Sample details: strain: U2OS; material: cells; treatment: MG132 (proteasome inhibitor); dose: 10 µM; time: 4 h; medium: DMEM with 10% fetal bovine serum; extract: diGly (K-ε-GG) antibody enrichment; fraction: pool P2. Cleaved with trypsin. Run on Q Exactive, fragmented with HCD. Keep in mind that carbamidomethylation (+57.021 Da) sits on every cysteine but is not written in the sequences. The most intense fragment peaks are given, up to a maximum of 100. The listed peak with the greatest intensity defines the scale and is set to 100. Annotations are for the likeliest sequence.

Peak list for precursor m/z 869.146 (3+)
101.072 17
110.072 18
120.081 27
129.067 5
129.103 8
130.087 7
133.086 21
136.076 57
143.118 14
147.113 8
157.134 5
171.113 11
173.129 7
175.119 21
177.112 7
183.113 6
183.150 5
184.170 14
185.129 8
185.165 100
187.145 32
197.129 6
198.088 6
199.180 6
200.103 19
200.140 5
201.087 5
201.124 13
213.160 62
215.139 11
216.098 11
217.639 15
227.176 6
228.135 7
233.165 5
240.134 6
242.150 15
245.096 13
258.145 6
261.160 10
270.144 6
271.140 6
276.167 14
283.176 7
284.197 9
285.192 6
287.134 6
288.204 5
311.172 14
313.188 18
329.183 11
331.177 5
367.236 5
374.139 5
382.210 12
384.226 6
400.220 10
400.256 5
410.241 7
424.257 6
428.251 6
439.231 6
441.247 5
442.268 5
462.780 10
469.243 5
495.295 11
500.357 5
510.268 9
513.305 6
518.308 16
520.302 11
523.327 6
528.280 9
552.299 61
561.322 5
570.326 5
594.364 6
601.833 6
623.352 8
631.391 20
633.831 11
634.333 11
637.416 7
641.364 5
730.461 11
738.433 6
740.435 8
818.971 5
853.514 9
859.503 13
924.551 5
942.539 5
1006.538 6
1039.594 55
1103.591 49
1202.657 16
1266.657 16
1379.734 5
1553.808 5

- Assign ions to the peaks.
  a2 at 185.165 | b2 at 213.160 | y8²⁺ at 552.299 | immonium Y at 136.076 | y8-CH4SO at 1039.594 | y8 at 1103.591 | y1 at 175.119 | y4 at 631.391 | int AQ at 200.103 | int IAQ at 313.188 | immonium Q at 101.072 | y9-CH4SO at 1202.657 | y9 at 1266.657 | y3 at 518.308 | int LAG at 242.150 | y2 at 276.167 | int VA-CO at 143.118 | int SL at 201.124 | y6 at 859.503 | int PM(ox) at 245.096 | int VA at 171.113 | y9²⁺+i at 634.333 | y5 at 730.461 | int AGSL at 329.183 | y8-CH4SO²⁺ at 520.302 | int QS at 216.098 | y9²⁺ at 633.831 | int IAQS at 400.220 | b3 at 284.197 | b10 at 853.514 | b9 at 740.435 | int LA at 185.129 | int VAG at 228.135 | b5-H2O at 410.241 | int SL-CO at 173.129 | int QS-H2O at 198.088 | y9-CH4SO²⁺ at 601.833 | int GSL-H2O at 240.134 | y7 at 1006.538 | int AIAQ at 384.226 | int SL-H2O at 183.113 | b7-H2O at 594.364 | b6-H2O at 523.327 | b5 at 428.251 | int GSL at 258.145 | int AQS at 287.134 | a5 at 400.256 | int PM(ox)E at 374.139 | y12 at 1553.808 | b11 at 924.551 | y7-CH4SO at 942.539 | int LA-CO at 157.134 | y10 at 1379.734 | int AG at 129.067

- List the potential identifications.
  LVAGSLAGAIAQSSIYPM(ox)EVLK(gg)TR
Posterior probability: 0.90
Alternatives: none found

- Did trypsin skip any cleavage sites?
  No missed cleavages.